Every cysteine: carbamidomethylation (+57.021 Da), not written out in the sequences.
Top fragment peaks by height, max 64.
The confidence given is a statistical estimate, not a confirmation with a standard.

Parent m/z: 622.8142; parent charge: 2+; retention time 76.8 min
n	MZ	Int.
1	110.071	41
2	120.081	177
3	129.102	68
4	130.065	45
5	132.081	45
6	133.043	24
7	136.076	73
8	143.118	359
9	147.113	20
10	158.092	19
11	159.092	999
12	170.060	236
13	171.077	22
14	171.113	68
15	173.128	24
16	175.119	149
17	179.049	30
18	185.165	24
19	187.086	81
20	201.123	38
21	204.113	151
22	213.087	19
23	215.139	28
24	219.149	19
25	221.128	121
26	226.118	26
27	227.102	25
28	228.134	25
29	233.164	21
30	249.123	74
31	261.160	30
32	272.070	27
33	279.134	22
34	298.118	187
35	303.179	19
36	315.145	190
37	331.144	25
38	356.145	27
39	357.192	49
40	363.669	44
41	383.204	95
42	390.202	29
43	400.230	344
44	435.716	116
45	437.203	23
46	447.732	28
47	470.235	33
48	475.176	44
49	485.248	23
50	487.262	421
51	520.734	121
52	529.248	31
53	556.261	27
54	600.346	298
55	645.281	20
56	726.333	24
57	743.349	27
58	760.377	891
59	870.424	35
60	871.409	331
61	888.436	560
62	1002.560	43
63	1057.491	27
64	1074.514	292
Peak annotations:
| m/z | ion |
|---|---|
| 175.119 | y1 |
| 303.179 | y2 |
| 400.230 | y3 |
| 487.262 | y4 |
| 600.346 | y5 |
| 760.377 | y6 |
| 888.436 | y7 |
| 1074.514 | y8 |
| 171.113 | b2 |
| 357.192 | b3 |
| 485.248 | b4 |
| 645.281 | b5 |
| 158.092 | y1-17 |
| 383.204 | y3-17 |
| 470.235 | y4-17 |
| 743.349 | y6-17 |
| 870.424 | y7-18 |
| 871.409 | y7-17 |
| 435.716 | y7-18^2+ |
| 1057.491 | y8-17 |
| 529.248 | y8-17^2+ |
| 143.118 | a2 |
| 173.128 | int LS-28 |
| 201.123 | int LS |
| 226.118 | int PQ |
| 315.145 | int WQ |
| 475.176 | int WQC |
| 133.043 | imm C(cam) |
| 159.092 | imm W |
Potential peptides:
#1 GIWQCLSPQR (prob. 0.99)
Monoisotopic mass: 1243.6132 Da | Explained intensity: 74% | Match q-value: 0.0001 | From protein: RPE-retinal G protein-coupled receptor (RGR, P47803) | Position in protein: 275-284 | Observed mass: 1243.614 Da | Order taken from the database: G1-I2

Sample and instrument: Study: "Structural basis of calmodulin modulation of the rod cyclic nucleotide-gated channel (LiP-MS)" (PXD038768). Origin (species): Bos taurus. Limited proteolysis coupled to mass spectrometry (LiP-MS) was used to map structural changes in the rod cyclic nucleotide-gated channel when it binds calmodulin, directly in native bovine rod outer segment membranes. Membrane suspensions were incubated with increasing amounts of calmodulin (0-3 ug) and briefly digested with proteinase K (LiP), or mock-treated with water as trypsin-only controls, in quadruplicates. Sample conditions: material: rod outer segment membranes. Proteins were subjected to digestion with trypsin. Acquisition details: instrument Orbitrap Exploris 480, fragmentation HCD.